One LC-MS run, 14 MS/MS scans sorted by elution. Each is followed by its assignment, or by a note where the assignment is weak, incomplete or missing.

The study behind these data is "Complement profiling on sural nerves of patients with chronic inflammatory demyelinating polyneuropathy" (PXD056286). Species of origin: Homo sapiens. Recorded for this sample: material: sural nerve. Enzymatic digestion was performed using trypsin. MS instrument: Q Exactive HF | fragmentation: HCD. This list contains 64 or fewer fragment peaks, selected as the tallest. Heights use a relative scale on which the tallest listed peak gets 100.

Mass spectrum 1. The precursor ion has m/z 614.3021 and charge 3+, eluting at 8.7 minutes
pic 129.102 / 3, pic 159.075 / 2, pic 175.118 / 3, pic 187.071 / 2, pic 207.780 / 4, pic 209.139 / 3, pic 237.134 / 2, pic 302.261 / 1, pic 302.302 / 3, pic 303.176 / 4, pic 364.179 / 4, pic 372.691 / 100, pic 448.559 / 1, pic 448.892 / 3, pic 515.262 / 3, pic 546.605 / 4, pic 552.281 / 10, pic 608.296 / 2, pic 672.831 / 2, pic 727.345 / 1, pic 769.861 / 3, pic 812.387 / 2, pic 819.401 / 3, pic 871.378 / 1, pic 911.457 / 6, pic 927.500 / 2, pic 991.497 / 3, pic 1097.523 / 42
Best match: not identified

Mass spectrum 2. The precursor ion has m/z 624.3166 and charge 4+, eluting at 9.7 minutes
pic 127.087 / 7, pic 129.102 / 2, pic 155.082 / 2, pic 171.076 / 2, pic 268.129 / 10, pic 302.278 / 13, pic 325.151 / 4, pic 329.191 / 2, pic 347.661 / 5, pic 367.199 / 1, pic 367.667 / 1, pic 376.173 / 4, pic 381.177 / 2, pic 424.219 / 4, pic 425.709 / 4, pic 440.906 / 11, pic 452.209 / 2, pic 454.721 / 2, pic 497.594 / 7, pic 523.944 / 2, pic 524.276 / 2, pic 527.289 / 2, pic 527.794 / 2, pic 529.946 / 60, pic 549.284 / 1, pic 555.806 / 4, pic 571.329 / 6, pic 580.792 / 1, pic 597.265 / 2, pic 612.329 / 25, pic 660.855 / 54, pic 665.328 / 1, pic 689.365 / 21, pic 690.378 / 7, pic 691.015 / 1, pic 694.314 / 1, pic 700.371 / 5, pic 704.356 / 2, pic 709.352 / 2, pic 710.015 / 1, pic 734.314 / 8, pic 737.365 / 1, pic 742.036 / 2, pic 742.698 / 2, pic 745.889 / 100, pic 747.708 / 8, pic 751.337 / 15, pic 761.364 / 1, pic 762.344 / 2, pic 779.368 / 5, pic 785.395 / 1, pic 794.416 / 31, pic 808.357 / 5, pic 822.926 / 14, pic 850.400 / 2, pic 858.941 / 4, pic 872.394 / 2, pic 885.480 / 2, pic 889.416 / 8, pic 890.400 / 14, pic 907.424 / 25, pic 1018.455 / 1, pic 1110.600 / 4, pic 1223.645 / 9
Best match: VGPP(+15.99)GPSGNAGPP(+15.99)GPP(+15.99)GPAGKEGGKGPR
How sure: 70%
Alternative assignments: another sequence or form, probability 30%
Fragment annotation: 329.191 y3 | 571.329 y6 | 700.371 y7 | 885.480 y9 | 527.289 y11++ | 1110.600 y12 | 555.806 y12++ | 1223.645 y13 | 612.329 y13++ | 660.855 y14++ | 440.906 y14+++ | 689.365 y15++ | 745.889 y16++ | 497.594 y16+++ | 794.416 y17++ | 529.946 y17+++ | 822.926 y18++ | 691.015 y23+++ | 710.015 y24+++ | 747.708 y25+++ | 367.199 b4 | 424.219 b5 | 665.328 b8 | 779.368 b9 | 850.400 b10 | 907.424 b11 | 737.365 y16-NH3++ | 761.364 b9-H2O | 762.344 b9-NH3 | 889.416 b11-H2O | 890.400 b11-NH3 | 129.102 a2 | 127.087 int GP-CO | 155.082 int GP | 171.076 int P(+15.99)G | 268.129 int GPP(+15.99) | 325.151 int GPP(+15.99)G | 381.177 int P(+15.99)GPP(+15.99) | 527.794 y11++ M+1

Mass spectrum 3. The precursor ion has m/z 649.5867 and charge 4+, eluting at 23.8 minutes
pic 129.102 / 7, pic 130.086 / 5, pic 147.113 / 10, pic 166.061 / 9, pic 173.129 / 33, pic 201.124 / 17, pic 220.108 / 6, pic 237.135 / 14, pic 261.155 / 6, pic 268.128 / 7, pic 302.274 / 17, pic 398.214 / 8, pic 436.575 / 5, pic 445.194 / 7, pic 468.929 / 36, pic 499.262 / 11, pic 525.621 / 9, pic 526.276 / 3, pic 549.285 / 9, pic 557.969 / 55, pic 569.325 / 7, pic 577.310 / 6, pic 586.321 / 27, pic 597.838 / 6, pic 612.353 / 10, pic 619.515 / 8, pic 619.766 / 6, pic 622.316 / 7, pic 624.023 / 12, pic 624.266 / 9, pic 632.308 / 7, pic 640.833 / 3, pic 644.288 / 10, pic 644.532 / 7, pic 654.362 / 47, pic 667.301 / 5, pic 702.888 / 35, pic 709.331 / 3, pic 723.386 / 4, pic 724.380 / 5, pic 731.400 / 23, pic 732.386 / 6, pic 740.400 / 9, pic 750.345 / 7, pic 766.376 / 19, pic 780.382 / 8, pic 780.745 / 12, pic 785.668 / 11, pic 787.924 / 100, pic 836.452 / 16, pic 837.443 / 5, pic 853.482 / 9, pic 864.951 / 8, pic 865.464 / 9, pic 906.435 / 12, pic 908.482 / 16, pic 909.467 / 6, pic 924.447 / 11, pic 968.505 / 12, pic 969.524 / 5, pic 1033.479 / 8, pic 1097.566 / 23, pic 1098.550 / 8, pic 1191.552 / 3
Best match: TGPP(+15.99)GPSGISGPP(+15.99)GPP(+15.99)GPAGKEGLRGPR
How sure: 35%
Alternative assignments: another sequence or form, probability 65%
Fragment annotation: 569.325 y11++ | 597.838 y12++ | 654.362 y13++ | 436.575 y13+++ | 702.888 y14++ | 468.929 y14+++ | 731.400 y15++ | 787.924 y16++ | 525.621 y16+++ | 836.452 y17++ | 557.969 y17+++ | 864.951 y18++ | 908.482 y19++ | 780.745 y25+++ | 667.301 b8 | 780.382 b9 | 924.447 b11 | 1191.552 b14 | 906.435 b21++ | 173.129 int IS-CO | 201.124 int IS | 268.128 int GPP(+15.99)

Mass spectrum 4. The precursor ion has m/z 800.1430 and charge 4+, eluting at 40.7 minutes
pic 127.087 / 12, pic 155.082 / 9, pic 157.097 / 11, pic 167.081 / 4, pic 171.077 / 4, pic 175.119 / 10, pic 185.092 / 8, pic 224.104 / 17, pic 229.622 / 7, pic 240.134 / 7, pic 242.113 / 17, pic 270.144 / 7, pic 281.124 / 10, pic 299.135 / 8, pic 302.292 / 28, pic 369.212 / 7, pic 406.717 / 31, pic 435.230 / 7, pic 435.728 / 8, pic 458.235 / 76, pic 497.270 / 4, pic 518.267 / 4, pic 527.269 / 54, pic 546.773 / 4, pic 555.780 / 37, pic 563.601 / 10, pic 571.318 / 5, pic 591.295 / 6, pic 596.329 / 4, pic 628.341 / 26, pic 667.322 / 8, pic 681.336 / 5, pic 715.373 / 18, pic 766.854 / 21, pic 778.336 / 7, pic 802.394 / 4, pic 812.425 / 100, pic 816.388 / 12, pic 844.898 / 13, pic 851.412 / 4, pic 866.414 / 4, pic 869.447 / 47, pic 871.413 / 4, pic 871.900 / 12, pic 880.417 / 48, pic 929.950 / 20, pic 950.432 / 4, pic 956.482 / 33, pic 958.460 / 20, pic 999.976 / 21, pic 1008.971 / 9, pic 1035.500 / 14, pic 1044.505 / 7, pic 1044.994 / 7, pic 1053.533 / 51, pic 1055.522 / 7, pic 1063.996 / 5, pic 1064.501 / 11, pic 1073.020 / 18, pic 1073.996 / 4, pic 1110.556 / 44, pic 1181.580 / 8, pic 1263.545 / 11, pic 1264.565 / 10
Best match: GPSGPP(+15.99)GPDGNKGEP(+15.99)GVVGAVGTAGPSGPSGLPGER
How sure: 65%
Alternative assignments: another sequence or form, probability 35%
Fragment annotation: 175.119 y1 | 458.235 y4 | 229.622 y4++ | 571.318 y5 | 628.341 y6 | 715.373 y7 | 812.425 y8 | 406.717 y8++ | 869.447 y9 | 435.230 y9++ | 956.482 y10 | 1053.533 y11 | 527.269 y11++ | 1110.556 y12 | 555.780 y12++ | 1181.580 y13 | 591.295 y13++ | 155.082 b2 | 242.113 b3 | 299.135 b4 | 778.336 b9 | 766.854 b17++ | 816.388 b18++ | 844.898 b19++ | 880.417 b20++ | 929.950 b21++ | 958.460 b22++ | 1044.505 b24++ | 1073.020 b25++ | 518.267 y11-H2O++ | 546.773 y12-H2O++ | 224.104 b3-H2O | 281.124 b4-H2O | 871.413 b20-H2O++ | 871.900 b20-NH3++ | 999.976 b23-H2O++ | 1035.500 b24-H2O++ | 1064.501 b25-NH3++ | 127.087 a2 | 157.097 int GV | 167.081 int PS-H2O | 171.077 int P(+15.99)G | 185.092 int PS | 270.144 int P(+15.99)GV | 369.212 int P(+15.99)GVV | 497.270 int P(+15.99)GVVGA

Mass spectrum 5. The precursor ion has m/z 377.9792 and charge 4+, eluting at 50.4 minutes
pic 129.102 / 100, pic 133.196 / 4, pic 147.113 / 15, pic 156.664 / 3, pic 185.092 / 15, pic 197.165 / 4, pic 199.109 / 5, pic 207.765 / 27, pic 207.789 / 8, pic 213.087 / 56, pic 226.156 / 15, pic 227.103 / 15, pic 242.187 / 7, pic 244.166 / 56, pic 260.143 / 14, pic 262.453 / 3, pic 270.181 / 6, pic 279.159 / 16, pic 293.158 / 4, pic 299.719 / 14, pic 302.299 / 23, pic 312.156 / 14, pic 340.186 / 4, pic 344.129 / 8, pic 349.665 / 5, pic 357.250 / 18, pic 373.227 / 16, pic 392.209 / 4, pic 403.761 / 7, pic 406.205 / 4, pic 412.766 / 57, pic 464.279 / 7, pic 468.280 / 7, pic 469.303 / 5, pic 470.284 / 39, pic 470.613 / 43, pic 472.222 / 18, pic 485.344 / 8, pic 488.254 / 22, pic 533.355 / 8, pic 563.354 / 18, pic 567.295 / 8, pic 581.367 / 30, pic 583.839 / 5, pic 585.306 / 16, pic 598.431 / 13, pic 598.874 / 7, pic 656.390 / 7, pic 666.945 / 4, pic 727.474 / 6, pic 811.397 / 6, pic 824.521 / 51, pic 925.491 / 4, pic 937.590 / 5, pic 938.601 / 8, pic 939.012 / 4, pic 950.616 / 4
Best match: VPDMKLPEIKLPK via the M+1 peak
How sure: 99%
Calculated mass: 1506.8844 Da | Organism: Homo sapiens
Fragment annotation: 147.113 y1 | 244.166 y2 | 357.250 y3 | 485.344 y4 | 598.431 y5 | 299.719 y5++ | 727.474 y6 | 824.521 y7 | 412.766 y7++ | 469.303 y8++ | 533.355 y9++ | 598.874 y10++ | 656.390 y11++ | 470.284 y12+++ | 312.156 b3 | 129.102 y1-H2O | 226.156 y2-H2O | 403.761 y7-H2O++ | 373.227 precursor-H2O++++ | 340.186 int LPE | 344.129 int PDM | 468.280 int KLPE | 472.222 int PDMK | 488.254 int DMKL | 581.367 int PEIKL | 585.306 int PDMKL

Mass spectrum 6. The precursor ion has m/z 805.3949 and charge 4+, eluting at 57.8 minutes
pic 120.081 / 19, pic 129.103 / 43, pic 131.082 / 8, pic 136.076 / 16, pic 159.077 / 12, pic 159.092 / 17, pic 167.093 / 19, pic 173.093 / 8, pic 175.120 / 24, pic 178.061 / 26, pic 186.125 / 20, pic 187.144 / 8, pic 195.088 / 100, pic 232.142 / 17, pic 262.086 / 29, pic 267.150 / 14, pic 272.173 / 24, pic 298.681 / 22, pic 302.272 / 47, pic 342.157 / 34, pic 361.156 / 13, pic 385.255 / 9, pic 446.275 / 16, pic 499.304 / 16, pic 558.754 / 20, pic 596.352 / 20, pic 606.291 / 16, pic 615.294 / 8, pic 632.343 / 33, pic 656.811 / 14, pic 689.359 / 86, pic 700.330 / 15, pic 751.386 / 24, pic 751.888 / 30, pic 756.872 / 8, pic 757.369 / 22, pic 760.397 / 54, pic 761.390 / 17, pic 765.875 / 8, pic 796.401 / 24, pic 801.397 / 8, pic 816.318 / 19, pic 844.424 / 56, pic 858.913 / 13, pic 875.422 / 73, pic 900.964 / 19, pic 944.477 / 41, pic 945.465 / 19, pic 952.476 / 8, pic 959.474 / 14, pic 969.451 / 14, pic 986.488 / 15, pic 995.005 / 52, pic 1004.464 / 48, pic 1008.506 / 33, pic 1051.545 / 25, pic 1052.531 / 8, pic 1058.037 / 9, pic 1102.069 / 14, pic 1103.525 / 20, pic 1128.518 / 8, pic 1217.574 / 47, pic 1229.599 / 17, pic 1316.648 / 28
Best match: GHFTEEDKATITSLWGKVNVEDAGGETLGR via the M+1 peak
How sure: 90%
Calculated mass: 3216.5687 Da
Fragment annotation: 175.120 y1 | 232.142 y2 | 446.275 y4 | 632.343 y6 | 689.359 y7 | 760.397 y8 | 875.422 y9 | 1004.464 y10 | 1103.525 y11 | 1217.574 y12 | 1316.648 y13 | 751.386 y15++ | 844.424 y16++ | 900.964 y17++ | 944.477 y18++ | 995.005 y19++ | 1051.545 y20++ | 1102.069 y21++ | 959.474 y27+++ | 1008.506 y28+++ | 195.088 b2 | 342.157 b3 | 816.318 b7 | 558.754 b10++ | 1229.599 b11 | 615.294 b11++ | 765.875 b14++ | 858.913 b15++ | 1058.037 b19++ | 986.488 y19-NH3++ | 606.291 b11-H2O++ | 656.811 b12-H2O++ | 700.330 b13-H2O++ | 756.872 b14-H2O++ | 757.369 b14-NH3++ | 167.093 a2 | 173.093 int AT | 186.125 int GK | 120.081 F immonium | 159.092 W immonium | 751.888 y15++ M+1

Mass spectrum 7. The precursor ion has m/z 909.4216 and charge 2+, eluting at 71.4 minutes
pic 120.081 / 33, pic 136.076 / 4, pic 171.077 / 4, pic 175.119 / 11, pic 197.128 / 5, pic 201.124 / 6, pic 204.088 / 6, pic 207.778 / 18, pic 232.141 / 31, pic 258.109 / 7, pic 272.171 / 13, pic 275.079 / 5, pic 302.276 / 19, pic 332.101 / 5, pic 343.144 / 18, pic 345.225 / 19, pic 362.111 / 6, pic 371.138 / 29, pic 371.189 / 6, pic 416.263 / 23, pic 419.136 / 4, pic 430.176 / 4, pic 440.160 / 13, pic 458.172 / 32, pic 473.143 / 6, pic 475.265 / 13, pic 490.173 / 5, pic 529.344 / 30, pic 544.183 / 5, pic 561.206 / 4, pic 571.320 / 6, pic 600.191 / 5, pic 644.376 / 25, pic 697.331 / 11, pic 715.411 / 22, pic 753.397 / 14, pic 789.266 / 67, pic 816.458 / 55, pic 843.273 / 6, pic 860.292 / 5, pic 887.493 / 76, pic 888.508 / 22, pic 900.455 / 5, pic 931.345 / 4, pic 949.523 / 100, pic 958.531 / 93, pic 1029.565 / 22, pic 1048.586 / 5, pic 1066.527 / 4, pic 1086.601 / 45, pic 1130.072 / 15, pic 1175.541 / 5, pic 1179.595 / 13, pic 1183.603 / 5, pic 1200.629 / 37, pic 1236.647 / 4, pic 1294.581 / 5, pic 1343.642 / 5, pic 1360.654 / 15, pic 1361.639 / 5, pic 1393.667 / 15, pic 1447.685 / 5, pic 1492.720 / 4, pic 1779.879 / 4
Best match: C(+39.99)GGLSC(+57.02)NGAAATADLALGR
How sure: 70%
Alternative assignments: another sequence or form, probability 30%
Fragment annotation: 175.119 y1 | 232.141 y2 | 345.225 y3 | 416.263 y4 | 529.344 y5 | 644.376 y6 | 715.411 y7 | 816.458 y8 | 887.493 y9 | 958.531 y10 | 1029.565 y11 | 1086.601 y12 | 1200.629 y13 | 1360.654 y14 | 1447.685 y15 | 371.138 b4 | 458.172 b5 | 789.266 b8 | 860.292 b9 | 931.345 b10 | 1183.603 y13-NH3 | 1343.642 y14-NH3 | 440.160 b5-H2O | 600.191 b6-H2O | 843.273 b9-NH3 | 343.144 a4 | 430.176 a5 | 201.124 int LS | 275.079 int C(+57.02)N | 332.101 int C(+57.02)NG | 362.111 int SC(+57.02)N | 419.136 int SC(+57.02)NG

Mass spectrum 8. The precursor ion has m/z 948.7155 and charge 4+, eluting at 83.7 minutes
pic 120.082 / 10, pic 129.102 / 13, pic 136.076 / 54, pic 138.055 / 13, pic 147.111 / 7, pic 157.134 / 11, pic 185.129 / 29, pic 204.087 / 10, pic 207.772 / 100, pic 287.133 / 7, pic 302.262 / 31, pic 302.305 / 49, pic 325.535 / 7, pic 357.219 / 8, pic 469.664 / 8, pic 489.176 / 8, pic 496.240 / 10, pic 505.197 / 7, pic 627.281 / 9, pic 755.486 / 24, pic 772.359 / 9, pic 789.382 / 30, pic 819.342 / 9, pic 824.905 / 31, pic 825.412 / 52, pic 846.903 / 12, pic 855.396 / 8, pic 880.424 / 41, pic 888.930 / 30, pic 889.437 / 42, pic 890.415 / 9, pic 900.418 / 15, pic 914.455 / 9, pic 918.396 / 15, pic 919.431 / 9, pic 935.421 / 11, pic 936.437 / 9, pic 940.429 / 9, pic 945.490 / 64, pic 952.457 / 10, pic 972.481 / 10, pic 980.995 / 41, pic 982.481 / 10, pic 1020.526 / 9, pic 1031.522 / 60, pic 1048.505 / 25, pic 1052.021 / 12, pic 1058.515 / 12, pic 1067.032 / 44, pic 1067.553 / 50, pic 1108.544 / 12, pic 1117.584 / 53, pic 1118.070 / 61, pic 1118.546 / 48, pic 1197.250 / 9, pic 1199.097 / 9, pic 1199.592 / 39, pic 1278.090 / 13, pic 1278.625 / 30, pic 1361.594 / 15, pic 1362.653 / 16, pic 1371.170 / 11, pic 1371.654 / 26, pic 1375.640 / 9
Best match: LAVDNMQYLGEGTYTATALQAANDMFEDARPGVKK via the M+3 peak
How sure: 90%
Calculated mass: 3787.8186 Da | Organism: Homo sapiens
Fragment annotation: 147.111 y1 | 755.486 y7 | 789.382 y14++ | 824.905 y15++ | 888.930 y16++ | 945.490 y17++ | 980.995 y18++ | 1031.522 y19++ | 1067.032 y20++ | 1117.584 y21++ | 1199.097 y22++ | 1371.170 y26++ | 914.455 y26+++ | 185.129 b2 | 772.359 b7 | 935.421 b8 | 1048.505 b9 | 129.102 y1-H2O | 880.424 y16-NH3++ | 972.481 y18-NH3++ | 1058.515 y20-NH3++ | 1108.544 y21-H2O++ | 1362.653 y26-NH3++ | 496.240 b5-NH3 | 627.281 b6-NH3 | 918.396 b8-NH3 | 1375.640 b13-NH3 | 157.134 a2 | 489.176 int DNMQ | 120.082 F immonium | 136.076 Y immonium | 825.412 y15++ M+1 | 889.437 y16++ M+1 | 1199.592 y22++ M+1

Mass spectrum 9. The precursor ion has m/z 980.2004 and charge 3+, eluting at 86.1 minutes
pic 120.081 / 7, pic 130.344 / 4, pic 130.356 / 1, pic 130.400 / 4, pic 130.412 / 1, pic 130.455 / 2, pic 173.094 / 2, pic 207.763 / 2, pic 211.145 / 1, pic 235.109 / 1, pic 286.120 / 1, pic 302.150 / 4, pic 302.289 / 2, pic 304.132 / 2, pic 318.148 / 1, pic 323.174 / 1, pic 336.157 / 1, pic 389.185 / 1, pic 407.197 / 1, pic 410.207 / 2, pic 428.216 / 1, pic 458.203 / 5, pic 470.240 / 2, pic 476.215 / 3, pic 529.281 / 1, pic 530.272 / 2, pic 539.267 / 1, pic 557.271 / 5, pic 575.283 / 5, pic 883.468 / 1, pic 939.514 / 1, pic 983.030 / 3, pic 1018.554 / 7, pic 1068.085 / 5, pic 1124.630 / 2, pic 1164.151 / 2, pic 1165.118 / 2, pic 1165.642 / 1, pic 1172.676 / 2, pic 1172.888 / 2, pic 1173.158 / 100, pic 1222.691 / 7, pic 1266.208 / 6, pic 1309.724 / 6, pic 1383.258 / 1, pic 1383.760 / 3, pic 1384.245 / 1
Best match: unidentified

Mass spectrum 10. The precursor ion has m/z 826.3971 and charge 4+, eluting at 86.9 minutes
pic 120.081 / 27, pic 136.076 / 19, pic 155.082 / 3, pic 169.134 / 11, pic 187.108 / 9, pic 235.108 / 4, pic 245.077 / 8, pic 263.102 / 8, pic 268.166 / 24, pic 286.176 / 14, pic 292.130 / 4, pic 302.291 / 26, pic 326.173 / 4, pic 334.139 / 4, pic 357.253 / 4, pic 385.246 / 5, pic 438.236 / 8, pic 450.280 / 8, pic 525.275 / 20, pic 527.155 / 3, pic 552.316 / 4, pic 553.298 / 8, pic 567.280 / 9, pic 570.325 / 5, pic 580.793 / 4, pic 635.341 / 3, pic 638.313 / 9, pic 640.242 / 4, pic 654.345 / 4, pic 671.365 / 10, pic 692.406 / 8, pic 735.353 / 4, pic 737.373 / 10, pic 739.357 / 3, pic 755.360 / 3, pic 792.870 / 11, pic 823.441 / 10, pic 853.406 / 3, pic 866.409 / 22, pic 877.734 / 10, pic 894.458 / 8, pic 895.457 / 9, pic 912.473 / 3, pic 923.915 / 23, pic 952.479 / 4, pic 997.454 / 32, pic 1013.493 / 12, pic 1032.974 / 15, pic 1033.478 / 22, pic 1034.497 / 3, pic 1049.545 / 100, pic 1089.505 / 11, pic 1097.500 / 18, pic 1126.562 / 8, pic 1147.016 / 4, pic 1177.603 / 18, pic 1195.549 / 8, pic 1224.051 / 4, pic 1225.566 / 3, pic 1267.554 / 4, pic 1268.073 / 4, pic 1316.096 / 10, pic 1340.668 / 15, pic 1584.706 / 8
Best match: VSVVANTPSGPVEAFDFDEYQPEMLEKFR via the M+1 peak
How sure: 99%
Calculated mass: 3300.5649 Da | Organism: Homo sapiens
Fragment annotation: 450.280 y3 | 692.406 y5 | 823.441 y6 | 952.479 y7 | 1049.545 y8 | 525.275 y8++ | 1177.603 y9 | 1340.668 y10 | 735.353 y11++ | 1584.706 y12 | 792.870 y12++ | 866.409 y13++ | 923.915 y14++ | 997.454 y15++ | 1032.974 y16++ | 1097.500 y17++ | 1147.016 y18++ | 1195.549 y19++ | 1224.051 y20++ | 1316.096 y22++ | 877.734 y22+++ | 187.108 b2 | 286.176 b3 | 385.246 b4 | 570.325 b6 | 671.365 b7 | 912.473 b10 | 580.793 y9-NH3++ | 268.166 b3-H2O | 552.316 b6-H2O | 553.298 b6-NH3 | 654.345 b7-NH3 | 894.458 b10-H2O | 895.457 b10-NH3 | 155.082 int GP | 235.108 int FD-CO | 245.077 int DE | 263.102 int FD | 292.130 int YQ | 334.139 int AFD | 438.236 int PSGPV | 120.081 F immonium | 136.076 Y immonium | 1033.478 y16++ M+1

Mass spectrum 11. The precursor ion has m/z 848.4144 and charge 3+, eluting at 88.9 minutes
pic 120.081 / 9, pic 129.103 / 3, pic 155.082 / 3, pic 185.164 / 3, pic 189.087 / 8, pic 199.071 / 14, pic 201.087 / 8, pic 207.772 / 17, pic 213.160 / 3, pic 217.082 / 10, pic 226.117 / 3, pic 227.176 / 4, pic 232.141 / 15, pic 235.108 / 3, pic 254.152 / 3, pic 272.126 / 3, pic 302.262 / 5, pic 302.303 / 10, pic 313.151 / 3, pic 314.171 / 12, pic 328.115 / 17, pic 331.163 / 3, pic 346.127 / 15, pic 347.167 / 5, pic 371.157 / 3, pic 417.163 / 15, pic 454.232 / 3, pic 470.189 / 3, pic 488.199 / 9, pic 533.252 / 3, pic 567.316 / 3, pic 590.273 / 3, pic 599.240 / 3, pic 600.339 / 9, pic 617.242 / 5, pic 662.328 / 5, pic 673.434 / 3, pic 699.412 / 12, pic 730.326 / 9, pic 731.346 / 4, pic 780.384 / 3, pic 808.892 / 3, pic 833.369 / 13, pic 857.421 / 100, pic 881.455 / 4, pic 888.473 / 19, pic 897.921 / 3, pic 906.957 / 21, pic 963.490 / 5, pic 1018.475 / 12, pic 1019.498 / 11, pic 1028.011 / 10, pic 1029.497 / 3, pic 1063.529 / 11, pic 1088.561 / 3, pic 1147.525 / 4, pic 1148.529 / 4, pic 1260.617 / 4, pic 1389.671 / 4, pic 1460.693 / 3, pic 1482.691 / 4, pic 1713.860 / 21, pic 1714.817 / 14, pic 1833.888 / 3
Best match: DTEAAELVPGVAELEGKGWGWDGR via the M+1 peak
How sure: 99%
Calculated mass: 2541.2136 Da | Organism: Homo sapiens
Fragment annotation: 232.141 y2 | 347.167 y3 | 533.252 y4 | 590.273 y5 | 833.369 y7 | 1018.475 y9 | 1147.525 y10 | 1260.617 y11 | 1389.671 y12 | 1460.693 y13 | 780.384 y14++ | 808.892 y15++ | 1713.860 y16 | 857.421 y16++ | 906.957 y17++ | 963.490 y18++ | 1028.011 y19++ | 1063.529 y20++ | 217.082 b2 | 346.127 b3 | 417.163 b4 | 488.199 b5 | 617.242 b6 | 730.326 b7 | 1019.498 y19-NH3++ | 199.071 b2-H2O | 328.115 b3-H2O | 470.189 b5-H2O | 599.240 b6-H2O | 189.087 a2 | 155.082 int PG | 185.164 int LV-CO | 201.087 int EA | 213.160 int LV | 254.152 int VPG | 272.126 int EAA | 314.171 int AEL | 454.232 int PGVAE | 567.316 int PGVAEL | 1148.529 y10 M+1

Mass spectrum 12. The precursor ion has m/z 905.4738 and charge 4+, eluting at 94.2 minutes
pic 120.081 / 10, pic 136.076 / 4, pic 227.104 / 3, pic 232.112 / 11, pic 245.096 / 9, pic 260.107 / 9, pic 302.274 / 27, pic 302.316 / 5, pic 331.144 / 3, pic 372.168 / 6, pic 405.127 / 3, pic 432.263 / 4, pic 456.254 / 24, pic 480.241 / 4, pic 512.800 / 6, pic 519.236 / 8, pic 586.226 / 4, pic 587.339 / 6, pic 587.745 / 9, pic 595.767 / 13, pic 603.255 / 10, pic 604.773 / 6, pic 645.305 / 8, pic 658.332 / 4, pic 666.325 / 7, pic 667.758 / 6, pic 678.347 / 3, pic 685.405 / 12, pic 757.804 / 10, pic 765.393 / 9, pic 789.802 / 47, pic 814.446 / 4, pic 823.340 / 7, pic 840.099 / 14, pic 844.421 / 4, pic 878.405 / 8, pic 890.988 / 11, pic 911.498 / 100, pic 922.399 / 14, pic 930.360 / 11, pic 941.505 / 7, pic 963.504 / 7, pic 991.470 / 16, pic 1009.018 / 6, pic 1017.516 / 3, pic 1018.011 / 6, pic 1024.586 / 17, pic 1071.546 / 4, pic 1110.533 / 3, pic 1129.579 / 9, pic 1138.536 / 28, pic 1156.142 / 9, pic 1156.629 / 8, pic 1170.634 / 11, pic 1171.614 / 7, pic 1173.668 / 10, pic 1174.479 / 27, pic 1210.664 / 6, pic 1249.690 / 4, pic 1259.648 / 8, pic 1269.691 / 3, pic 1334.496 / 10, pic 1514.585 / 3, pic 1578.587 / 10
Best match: C(+57.02)VASNAYGVAQSVVNLSVHGPPTVSVLPEGPVWVK via the M+1 peak
How sure: 45%
Alternative assignments: C(+57.02)VASNAYGVAQSVVN(+0.98)LSVHGPPTVSVLPEGPVWVK, probability 35%; another sequence or form, probability 20%
Fragment annotation for the leading candidate: 432.263 y3 | 685.405 y6 | 814.446 y7 | 911.498 y8 | 456.254 y8++ | 1024.586 y9 | 512.800 y9++ | 1156.142 y22++ | 260.107 b2 | 331.144 b3 | 603.255 b6 | 823.340 b8 | 922.399 b9 | 890.988 y17-H2O++ | 586.226 b6-NH3 | 232.112 a2 | 666.325 int PEGPVW | 136.076 Y immonium

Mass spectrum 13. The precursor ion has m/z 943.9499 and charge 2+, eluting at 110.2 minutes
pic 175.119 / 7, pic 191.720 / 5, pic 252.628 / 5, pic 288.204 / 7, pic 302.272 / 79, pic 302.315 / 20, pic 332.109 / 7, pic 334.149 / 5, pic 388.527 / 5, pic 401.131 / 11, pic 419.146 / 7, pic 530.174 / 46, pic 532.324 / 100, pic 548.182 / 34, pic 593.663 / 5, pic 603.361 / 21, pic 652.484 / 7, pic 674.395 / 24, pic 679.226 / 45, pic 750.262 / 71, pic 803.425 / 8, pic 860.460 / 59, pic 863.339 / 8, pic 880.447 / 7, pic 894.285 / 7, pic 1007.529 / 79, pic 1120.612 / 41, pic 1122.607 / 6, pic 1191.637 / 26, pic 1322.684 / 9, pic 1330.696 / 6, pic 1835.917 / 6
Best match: SSDTEM(+15.99)EVFGIAAPFLR via the M+1 peak
How sure: 70%
Alternative assignments: another sequence or form, probability 30%
Fragment annotation: 175.119 y1 | 288.204 y2 | 532.324 y4 | 603.361 y5 | 674.395 y6

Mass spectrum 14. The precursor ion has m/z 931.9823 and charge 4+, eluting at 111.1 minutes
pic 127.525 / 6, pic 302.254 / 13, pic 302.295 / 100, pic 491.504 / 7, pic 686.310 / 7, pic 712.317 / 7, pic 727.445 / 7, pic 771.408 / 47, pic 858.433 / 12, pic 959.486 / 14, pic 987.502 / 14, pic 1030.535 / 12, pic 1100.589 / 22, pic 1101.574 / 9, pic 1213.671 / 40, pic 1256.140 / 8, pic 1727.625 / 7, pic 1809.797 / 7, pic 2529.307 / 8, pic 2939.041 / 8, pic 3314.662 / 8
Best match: SERTDIATLLIPAITTADAGFYLC(+57.02)VATSPAGTAQAR via the M+2 peak
How sure: 60%
Alternative assignments: another sequence or form, probability 40%
Fragment annotation: 771.408 y8 | 858.433 y9 | 959.486 y10 | 987.502 b9 | 1100.589 b10 | 1213.671 b11